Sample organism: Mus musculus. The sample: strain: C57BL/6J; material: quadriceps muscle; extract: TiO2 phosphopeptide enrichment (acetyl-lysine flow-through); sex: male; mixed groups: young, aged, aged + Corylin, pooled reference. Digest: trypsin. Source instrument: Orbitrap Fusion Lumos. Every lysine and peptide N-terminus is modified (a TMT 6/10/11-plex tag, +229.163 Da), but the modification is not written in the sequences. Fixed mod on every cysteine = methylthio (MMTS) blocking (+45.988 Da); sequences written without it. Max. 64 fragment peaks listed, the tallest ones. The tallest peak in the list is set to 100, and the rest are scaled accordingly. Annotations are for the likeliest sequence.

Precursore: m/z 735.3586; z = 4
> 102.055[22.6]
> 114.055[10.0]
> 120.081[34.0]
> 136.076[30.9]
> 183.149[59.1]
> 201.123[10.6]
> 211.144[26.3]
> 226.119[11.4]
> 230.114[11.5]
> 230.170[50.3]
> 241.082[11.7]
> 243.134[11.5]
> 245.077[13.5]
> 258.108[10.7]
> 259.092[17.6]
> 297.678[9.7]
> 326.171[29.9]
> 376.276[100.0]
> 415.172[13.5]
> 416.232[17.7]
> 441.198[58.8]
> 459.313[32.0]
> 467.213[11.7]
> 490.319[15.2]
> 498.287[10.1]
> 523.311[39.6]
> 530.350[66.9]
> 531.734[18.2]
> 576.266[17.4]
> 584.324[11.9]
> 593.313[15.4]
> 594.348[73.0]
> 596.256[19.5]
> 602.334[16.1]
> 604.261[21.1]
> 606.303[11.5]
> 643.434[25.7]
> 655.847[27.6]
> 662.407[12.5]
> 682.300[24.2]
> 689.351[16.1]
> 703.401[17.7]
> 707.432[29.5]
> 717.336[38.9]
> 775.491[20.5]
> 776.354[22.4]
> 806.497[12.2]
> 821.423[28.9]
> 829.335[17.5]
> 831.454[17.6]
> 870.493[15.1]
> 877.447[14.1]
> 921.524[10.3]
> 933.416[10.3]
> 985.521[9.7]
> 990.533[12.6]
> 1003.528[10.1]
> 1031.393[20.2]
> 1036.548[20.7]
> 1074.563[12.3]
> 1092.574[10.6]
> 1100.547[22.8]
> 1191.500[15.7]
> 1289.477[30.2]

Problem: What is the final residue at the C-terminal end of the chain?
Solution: K = lysine.

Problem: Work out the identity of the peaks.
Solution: 376.276 [y1 +K], 523.311 [y2 +M[Oxidation]], 594.348 [y3 +A], 297.678 [y3^2+], 707.432 [y4 +L], 870.493 [y5 +Y], 985.521 [y6 +D], 1100.547 [y7 +D], 655.847 [y9^2+ +PI], 682.300 [b4], 829.335 [b5 +M[Oxidation]], 1031.393 [b7 +SD], 1289.477 [b9 +EE], 459.313 [y2-64], 530.350 [y3-64], 643.434 [y4-64], 806.497 [y5-64], 921.524 [y6-64], 1036.548 [y7-64], 584.324 [b4-98], 933.416 [b7-98], 1191.500 [b9-98], 326.171 [internal PID], 441.198 [internal PIDD], 604.261 [internal PIDDY], 102.055 [E immonium], 136.076 [Y immonium], 230.170 [cleaved tag]

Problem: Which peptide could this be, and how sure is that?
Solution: S[Phospho]LGDM[Oxidation]SDEELLLPIDDYLAM[Oxidation]K (prob. 98%)

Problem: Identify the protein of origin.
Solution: Titin (Ttn, A2ASS6), residues 33875 to 33895.